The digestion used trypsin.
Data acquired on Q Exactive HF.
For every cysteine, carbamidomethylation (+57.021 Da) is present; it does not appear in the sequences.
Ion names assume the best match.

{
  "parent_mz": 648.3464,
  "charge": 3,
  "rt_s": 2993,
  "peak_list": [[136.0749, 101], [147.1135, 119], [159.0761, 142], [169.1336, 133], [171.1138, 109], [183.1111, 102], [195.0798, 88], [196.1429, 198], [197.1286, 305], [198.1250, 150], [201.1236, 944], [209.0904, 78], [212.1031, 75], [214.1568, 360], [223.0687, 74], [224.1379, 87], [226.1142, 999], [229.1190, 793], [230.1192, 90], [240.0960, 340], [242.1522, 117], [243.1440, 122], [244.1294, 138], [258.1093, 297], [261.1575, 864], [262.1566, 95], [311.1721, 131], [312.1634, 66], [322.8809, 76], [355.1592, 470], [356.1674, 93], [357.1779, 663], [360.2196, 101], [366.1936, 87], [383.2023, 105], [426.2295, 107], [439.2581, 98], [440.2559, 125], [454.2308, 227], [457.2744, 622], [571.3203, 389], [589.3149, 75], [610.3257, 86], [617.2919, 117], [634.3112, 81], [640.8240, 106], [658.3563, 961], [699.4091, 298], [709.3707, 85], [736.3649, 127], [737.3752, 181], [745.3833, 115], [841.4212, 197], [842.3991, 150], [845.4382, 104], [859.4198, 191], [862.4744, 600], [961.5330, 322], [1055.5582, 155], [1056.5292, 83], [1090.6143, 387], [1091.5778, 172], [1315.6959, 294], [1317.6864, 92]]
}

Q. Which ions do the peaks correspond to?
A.
| m/z | ion |
|---|---|
| 147.1135 | y1 |
| 261.1575 | y2 |
| 360.2196 | y3 |
| 457.2744 | y4 |
| 571.3203 | y5 |
| 699.4091 | y6 |
| 862.4744 | y7 |
| 961.5330 | y8 |
| 1315.6959 | y11 |
| 658.3563 | y11++ |
| 737.3752 | y13++ |
| 229.1190 | b2 |
| 357.1779 | b3 |
| 243.1440 | y2-H2O |
| 244.1294 | y2-NH3 |
| 440.2559 | y4-NH3 |
| 845.4382 | y7-NH3 |
| 610.3257 | b6-H2O |
| 201.1236 | a2 |
| 159.0761 | internal GT |
| 169.1336 | internal PV-CO |
| 171.1138 | internal IG |
| 197.1286 | internal PV |
| 212.1031 | internal NP |
| 240.0960 | internal EQ-H2O |
| 258.1093 | internal EQ |
| 311.1721 | internal NPV |
| 355.1592 | internal PQE |
| 454.2308 | internal PQEV |
| 617.2919 | internal PQEVY |
| 745.3833 | internal PQEVYK |
| 136.0749 | Y immonium |

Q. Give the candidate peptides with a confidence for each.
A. VEQIGTPQEVYKNPVNK
ID confidence: 99%
Lower-ranked matches: -

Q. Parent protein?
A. Sugar ABC transporter, ATP-binding protein (msmK, A0A0H2UQW6), residues 224 to 240.